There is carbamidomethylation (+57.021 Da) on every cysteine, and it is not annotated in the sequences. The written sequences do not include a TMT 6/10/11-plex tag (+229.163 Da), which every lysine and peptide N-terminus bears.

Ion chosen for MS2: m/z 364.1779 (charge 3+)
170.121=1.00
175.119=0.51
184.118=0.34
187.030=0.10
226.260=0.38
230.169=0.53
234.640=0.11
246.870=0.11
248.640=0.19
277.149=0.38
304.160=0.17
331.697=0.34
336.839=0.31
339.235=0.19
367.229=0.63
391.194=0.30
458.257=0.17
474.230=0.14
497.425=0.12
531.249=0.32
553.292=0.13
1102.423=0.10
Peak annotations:
m/z 175.119: y1
m/z 184.118: b1(2+)
m/z 230.169: intact tag
m/z 248.640: b2(2+)
m/z 277.149: b3(2+)
m/z 304.160: y2
m/z 339.235: a1
m/z 367.229: b1
m/z 391.194: y3
m/z 474.230: y4-CH4SO
m/z 531.249: y5-CH4SO
m/z 553.292: b3
Candidate: HEGM[+15.9949]SER (highly likely, 90%)
Modifications: oxidation on M4; Theoretical neutral mass: 1089.5076 Da; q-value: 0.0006; Protein: RILP-like protein 1 (RILPL1, Q5EBL4); Protein positions: 152-158; Taxon: Homo sapiens; Neutral mass: 1089.512 Da; Residues the ladder does not order: none

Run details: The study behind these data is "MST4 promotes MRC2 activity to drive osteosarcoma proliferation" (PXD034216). Source species: Homo sapiens. Recorded for this sample: strain: SaOS-2; material: osteosarcoma cells; tmt mix: MST4 overexpression and empty vector control, three replicates each. The protein sample was treated with trypsin for digestion. These are HCD spectra acquired on Orbitrap Fusion.